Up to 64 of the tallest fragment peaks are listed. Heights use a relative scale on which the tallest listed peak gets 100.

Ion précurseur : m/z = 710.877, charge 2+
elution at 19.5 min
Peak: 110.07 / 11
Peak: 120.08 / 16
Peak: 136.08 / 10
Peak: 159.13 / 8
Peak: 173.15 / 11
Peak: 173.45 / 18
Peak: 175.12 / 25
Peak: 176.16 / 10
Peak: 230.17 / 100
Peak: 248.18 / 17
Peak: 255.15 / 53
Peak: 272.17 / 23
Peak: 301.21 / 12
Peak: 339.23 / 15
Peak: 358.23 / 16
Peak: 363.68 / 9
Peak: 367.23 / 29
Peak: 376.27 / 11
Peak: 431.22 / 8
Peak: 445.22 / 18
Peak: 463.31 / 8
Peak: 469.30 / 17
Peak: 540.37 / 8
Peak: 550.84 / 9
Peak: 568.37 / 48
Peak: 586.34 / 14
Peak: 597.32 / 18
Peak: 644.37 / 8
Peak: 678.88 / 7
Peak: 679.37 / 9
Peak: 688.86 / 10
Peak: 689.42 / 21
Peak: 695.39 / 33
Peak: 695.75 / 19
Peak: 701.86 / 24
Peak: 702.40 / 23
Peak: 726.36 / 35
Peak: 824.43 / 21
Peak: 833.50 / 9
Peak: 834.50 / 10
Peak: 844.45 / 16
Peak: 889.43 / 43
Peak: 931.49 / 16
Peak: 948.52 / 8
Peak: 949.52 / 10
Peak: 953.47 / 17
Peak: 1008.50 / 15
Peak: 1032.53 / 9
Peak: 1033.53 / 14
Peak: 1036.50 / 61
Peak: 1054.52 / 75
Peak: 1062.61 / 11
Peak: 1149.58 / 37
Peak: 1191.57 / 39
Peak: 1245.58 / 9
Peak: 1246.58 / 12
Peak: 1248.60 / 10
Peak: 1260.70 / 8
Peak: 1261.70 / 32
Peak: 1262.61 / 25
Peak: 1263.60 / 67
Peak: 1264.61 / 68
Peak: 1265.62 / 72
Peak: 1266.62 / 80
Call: [+229.1629]-HTEEYFLPR (confidence 0.99)
Elemental formula: C63[13C]4H98N15[15N]O18
Theoretical neutral mass: 1419.7350 Da
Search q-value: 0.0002
From protein: Glutamine-dependent NAD(+) synthetase (NADSYN1, Q6IA69)
Protein's organism: Homo sapiens
Precursor neutral mass: 1419.739 Da
Order not fixed by the main ion series: none
Assignments: 110.07: imm. H; 120.08: imm. F; 136.08: imm. Y; 175.12: y1; 230.17: whole tag; 255.15: y2-NH3; 272.17: y2; 339.23: a1; 363.68: b4++; 367.23: b1; 445.22: b5++; 597.32: b3; 695.39: y5; 726.36: b4; 824.43: y6; 889.43: b5; 953.47: y7; 1008.50: a6; 1036.50: b6; 1054.52: y8; 1149.58: b7

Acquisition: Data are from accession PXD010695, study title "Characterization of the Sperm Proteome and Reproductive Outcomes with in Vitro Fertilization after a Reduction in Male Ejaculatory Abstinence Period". In terms of species, the sample is from Homo sapiens. Proteins were proteolysed with trypsin. Data were collected with HCD fragmentation on Orbitrap Fusion.